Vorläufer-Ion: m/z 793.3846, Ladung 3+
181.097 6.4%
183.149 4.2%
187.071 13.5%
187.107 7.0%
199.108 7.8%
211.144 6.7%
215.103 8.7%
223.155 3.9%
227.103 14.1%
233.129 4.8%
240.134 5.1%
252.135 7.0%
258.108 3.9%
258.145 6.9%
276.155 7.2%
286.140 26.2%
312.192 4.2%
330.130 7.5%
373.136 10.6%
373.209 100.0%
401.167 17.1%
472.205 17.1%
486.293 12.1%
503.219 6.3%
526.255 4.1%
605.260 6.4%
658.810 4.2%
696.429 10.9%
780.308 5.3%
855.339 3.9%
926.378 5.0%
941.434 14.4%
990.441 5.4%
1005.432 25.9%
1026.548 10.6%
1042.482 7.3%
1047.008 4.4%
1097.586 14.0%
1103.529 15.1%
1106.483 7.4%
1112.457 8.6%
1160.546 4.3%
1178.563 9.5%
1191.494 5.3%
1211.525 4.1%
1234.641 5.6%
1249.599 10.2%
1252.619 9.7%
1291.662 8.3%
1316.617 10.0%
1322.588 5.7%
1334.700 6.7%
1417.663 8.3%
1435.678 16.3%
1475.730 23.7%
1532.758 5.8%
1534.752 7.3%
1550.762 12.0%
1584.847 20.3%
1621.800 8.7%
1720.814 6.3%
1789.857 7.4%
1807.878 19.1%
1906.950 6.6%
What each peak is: int. PL-CO at 183.149 | b2 at 187.071 | y3++ at 187.107 | int. PE-CO at 199.108 | int. PL at 211.144 | int. DV at 215.103 | int. PE at 227.103 | a3 at 258.145 | y2 at 276.155 | b3 at 286.140 | int. DVD at 330.130 | y3 at 373.209 | b4 at 401.167 | b5 at 472.205 | y4 at 486.293 | y6 at 696.429 | y9 at 1026.548 | y19++ at 1047.008 | y10 at 1097.586 | y11 at 1234.641 | y12 at 1291.662 | y13-H2O at 1475.730 | y14-H2O at 1532.758 | y14 at 1550.762 | y15 at 1621.800 | y16-H2O at 1789.857 | y16 at 1807.878 | y17 at 1906.950
Leading candidate: ADVDAVWAGW[Oxidation]GHASENPLLPEK (fair)
Precursor neutral mass: 2377.132 Da

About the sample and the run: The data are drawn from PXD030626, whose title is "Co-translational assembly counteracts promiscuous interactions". Taxonomy: Saccharomyces cerevisiae. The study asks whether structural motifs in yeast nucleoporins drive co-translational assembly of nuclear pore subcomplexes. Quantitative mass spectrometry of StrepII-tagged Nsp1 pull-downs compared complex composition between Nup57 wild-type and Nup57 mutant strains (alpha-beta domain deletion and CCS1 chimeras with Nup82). The enzyme used for digestion was trypsin. The spectra were recorded on Orbitrap Fusion Lumos. Fragment m/z values are singly charged equivalents where a charge could be assigned, and as recorded otherwise.